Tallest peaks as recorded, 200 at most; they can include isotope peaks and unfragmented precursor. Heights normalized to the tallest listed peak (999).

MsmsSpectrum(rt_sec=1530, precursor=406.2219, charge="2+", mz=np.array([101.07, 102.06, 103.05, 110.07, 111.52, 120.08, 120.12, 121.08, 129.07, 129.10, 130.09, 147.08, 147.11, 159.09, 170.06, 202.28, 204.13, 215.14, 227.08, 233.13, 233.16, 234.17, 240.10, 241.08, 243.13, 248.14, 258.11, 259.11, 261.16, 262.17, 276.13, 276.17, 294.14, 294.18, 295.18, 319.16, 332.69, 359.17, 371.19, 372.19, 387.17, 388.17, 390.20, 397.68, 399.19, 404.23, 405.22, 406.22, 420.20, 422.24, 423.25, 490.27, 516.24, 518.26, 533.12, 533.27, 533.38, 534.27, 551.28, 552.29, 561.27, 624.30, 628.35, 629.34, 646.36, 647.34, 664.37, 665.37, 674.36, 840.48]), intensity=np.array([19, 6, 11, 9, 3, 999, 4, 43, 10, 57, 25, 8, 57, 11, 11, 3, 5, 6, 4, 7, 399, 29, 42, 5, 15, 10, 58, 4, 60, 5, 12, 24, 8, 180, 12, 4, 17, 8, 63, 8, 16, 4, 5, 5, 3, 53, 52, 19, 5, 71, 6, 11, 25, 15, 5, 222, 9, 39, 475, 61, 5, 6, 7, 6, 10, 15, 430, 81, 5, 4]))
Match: AGIEFKF (prob. 65%) or AGIEFFK (prob. 20%)
Labelled peaks for the first candidate:
- imm(F), 120.08
- y2, 294.18
- b4, 371.19
- y4-H2O, 552.29
- imm(F) 13C, 121.08
- y2-H2O, 276.17
- a2, 101.07
- p++, 406.22
- b5, 518.26
- y2 13C, 295.18
- a5, 490.27
- b2, 129.07
- b6, 646.36
- int. IEF-H2O, 372.19
- b6-H2O, 628.35
- imm(E), 102.06
- int. IEF, 390.20

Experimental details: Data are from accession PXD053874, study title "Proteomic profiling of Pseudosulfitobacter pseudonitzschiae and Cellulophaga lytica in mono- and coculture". Species in the dataset: Cellulophaga lytica and Pseudosulfitobacter pseudonitzschiae. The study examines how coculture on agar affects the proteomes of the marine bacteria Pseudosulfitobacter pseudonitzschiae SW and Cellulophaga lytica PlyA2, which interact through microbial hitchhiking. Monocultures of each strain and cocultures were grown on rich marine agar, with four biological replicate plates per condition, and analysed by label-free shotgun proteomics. The sample: material: cells from agar colonies; medium: RMAR agar (1.2% agar). Digestion: trypsin. Acquired on Orbitrap Exploris 480 with HCD.